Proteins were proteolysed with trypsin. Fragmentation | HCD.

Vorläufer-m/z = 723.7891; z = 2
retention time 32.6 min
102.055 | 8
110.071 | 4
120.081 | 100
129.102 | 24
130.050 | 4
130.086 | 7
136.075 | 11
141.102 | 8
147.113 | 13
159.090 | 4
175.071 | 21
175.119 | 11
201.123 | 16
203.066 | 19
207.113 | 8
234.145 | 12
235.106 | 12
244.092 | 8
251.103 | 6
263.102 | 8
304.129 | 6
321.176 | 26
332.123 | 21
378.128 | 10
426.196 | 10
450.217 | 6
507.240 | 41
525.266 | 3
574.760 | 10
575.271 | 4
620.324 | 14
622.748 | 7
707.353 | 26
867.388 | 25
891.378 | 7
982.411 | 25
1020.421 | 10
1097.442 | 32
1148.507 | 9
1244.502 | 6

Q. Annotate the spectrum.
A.
102.055: imm. E
120.081: imm. F
129.102: y_1-H2O
130.086: y_1-NH3
147.113: y_1
175.071: a_2
201.123: int SL
203.066: b_2
207.113: int SF-CO
234.145: y_2
235.106: int SF
263.102: int FD
321.176: y_3
332.123: b_3-H2O
378.128: int FDN[Deamidated]
450.217: y_4
507.240: y_5
620.324: y_6
622.748: y_11(2+)
707.353: y_7
867.388: y_8
982.411: y_9
1097.442: y_10
1244.502: y_11

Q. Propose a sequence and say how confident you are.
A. {"DSFDN[Deamidated]C[Carbamidomethyl]SLGESSK": 0.99}

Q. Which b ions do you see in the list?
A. b2.

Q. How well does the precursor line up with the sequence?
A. Error in ppm: +1.4 (calculated m/z 723.7881).

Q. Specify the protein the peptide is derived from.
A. Telomere-associated protein RIF1 (RIF1, Q5UIP0), residues 1687 to 1699.